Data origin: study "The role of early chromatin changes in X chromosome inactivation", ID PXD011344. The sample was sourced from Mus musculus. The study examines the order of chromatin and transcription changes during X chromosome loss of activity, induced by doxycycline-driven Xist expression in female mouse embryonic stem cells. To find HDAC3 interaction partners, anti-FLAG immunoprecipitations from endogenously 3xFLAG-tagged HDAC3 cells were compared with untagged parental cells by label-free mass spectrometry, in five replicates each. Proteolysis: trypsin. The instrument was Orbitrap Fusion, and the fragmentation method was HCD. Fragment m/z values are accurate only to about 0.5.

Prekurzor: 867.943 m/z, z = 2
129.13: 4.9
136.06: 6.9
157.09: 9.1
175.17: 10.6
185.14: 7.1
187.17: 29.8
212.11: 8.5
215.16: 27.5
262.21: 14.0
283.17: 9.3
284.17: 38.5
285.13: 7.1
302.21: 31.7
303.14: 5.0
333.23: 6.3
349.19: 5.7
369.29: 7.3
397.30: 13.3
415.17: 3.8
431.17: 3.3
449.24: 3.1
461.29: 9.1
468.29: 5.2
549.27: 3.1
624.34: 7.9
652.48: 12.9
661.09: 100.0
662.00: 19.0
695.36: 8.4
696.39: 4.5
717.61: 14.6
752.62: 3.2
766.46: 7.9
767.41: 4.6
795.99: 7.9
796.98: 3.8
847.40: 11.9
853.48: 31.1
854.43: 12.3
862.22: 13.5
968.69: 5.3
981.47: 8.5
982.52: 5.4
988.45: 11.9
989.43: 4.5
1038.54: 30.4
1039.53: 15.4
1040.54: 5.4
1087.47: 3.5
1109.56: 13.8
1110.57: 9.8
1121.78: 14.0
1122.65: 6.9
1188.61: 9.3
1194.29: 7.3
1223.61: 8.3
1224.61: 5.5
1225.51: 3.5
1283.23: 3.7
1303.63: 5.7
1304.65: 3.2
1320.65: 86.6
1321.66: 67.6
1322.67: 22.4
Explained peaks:
175.17 → y1
262.21 → y2
333.23 → y3
461.29 → y4
624.34 → y5
695.36 → y6
766.46 → y7
853.48 → y8
981.47 → y9
1038.54 → y10
1109.56 → y11
1223.61 → y12
1320.65 → y13
661.09 → y13^2
717.61 → y14^2
215.16 → b2
302.21 → b3
415.17 → b4
1040.54 → b11
157.09 → y1-H2O
1303.63 → y13-NH3
284.17 → b3-H2O
397.30 → b4-H2O
187.17 → a2
136.06 → imm(Y)
696.39 → y6 13C
767.41 → y7 13C
854.43 → y8 13C
982.52 → y9 13C
1039.53 → y10 13C
1110.57 → y11 13C
1224.61 → y12 13C
1304.65 → y13-NH3 13C
1321.66 → y13 13C
ID: TISLPNAGQSAAYQASR
Match confidence: firm
Modifications: none
Monoisotopic mass: 1733.8697 Da
Cleavages seen: 15 of 16
Species: Mus musculus
Observed mass: 1733.871 Da